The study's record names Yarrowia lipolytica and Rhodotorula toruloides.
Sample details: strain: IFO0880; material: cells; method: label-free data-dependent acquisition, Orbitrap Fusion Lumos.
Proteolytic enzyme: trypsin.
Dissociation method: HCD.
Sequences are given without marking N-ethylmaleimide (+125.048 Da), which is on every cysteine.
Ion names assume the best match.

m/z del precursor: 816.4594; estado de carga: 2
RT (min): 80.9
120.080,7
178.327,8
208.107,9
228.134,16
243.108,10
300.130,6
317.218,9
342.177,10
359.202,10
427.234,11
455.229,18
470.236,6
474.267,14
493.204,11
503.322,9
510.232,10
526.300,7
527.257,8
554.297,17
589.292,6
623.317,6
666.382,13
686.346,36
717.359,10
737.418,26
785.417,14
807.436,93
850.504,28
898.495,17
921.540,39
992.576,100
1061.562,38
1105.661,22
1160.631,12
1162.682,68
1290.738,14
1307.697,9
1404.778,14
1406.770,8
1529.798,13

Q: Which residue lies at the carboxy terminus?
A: K = lysine.

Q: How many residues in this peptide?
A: It contains 16 residues.

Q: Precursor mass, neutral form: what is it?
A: Computed: 1630.904 Da. Method: (m/z − 1.00728) × 2.

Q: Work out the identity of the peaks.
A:
228.134	b2
243.108	internal NQ
300.130	internal NQG
317.218	y3
342.177	b3
470.236	b4
503.322	y5
510.232	b5-NH3
527.257	b5
623.317	b6-NH3
666.382	y6
737.418	y7
850.504	y8
921.540	y9
992.576	y10
1105.661	y11
1162.682	y12
1290.738	y13
1404.778	y14

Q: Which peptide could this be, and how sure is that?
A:
1) INNQGIAALAYSVGLK, 99%

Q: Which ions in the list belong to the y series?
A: y3, y5, y6, y7, y8, y9, y10, y11, y12, y13 and y14.

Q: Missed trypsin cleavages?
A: No, none.

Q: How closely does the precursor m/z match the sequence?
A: With a calculated m/z of 816.4594, the error comes to 0.0 ppm.

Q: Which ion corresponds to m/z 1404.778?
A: Peak at m/z 1404.778, assigned y14: the last 14 residues (NQGIAALAYSVGLK), charge 1+.